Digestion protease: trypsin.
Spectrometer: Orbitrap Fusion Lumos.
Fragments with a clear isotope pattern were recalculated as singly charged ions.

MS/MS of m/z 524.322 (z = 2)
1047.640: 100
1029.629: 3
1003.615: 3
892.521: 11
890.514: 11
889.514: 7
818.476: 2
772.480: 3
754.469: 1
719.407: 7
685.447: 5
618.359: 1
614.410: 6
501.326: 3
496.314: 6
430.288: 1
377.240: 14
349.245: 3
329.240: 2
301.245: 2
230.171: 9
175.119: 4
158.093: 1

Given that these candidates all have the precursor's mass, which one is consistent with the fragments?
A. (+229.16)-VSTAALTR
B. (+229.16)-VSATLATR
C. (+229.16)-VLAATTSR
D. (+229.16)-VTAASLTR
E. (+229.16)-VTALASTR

E, sequence (+229.16)-VTALASTR.

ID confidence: 99%
Explained peaks: {"y1": 175.119, "y6": 618.359, "y7": 719.407, "b1": 329.240, "b2": 430.288, "b3": 501.326, "b4": 614.410, "b5": 685.447, "b6": 772.480, "y1-NH3": 158.093, "b6-H2O": 754.469, "a1": 301.245, "prec": 1047.640, "whole tag": 230.171}